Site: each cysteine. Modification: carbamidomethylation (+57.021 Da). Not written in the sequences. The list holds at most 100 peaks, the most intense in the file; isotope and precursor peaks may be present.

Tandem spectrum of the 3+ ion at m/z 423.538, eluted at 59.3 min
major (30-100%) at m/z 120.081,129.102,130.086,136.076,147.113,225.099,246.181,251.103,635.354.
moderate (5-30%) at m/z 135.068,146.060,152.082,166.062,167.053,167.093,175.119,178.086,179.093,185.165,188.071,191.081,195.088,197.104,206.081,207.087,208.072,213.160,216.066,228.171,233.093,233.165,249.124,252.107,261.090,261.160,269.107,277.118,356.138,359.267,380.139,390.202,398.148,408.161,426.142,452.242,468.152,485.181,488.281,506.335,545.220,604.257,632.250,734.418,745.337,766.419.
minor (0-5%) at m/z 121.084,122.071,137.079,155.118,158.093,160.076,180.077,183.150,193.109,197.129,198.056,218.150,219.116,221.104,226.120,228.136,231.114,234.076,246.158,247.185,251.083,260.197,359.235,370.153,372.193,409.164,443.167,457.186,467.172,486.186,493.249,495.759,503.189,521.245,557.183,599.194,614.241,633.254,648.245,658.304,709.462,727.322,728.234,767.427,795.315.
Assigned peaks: immonium F 120.081, immonium F isotope 121.084, y(1)-H2O 129.102, y(1)-NH3 130.086, immonium Y 136.076, immonium Y isotope 137.079, y(1) 147.113, internal IV-CO 185.165, internal SH-CO 197.104, internal SH-H2O 207.087, internal IV 213.160, internal SH 225.099, y(2)-H2O 228.171, internal FI-CO 233.165, y(2) 246.181, y(2) isotope 247.185, internal EF-CO 249.124, a(2) 251.103, a(2) isotope 252.107, b(2)-H2O 261.090, internal FI 261.160, internal HM 269.107, internal EF 277.118, internal SHM 356.138, y(3) 359.267, internal EFI-H2O 372.193, internal HME-H2O 380.139, internal EFI 390.202, internal HME 398.148, internal MEF 408.161, internal MEF isotope 409.164, y(7)++ 452.242, b(4)-H2O 485.181, b(4)-H2O isotope 486.186, y(8)++ 495.759, b(4) 503.189, y(4) 506.335, internal MEFI 521.245, internal HMEF 545.220, y(6) 766.419, y(6) isotope 767.427
First choice: DYSHMEFIVK - secure
Mods: none
Theoretical neutral mass: 1267.5907 Da
Intensity explained: 69%
Bonds covered: 7 of 9
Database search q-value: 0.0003

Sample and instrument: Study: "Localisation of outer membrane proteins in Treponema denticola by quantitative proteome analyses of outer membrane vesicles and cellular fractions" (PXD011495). The sample was obtained from Treponema denticola ATCC 35405. Label-free proteomics of Treponema denticola outer membrane vesicles and cellular fractions to localise outer membrane proteins and lipoproteins. Whole cell samples are compared with other fractions across replicates. Sample details: strain: ATCC 35405. Proteins were subjected to digestion with trypsin. Acquired on Q Exactive with HCD.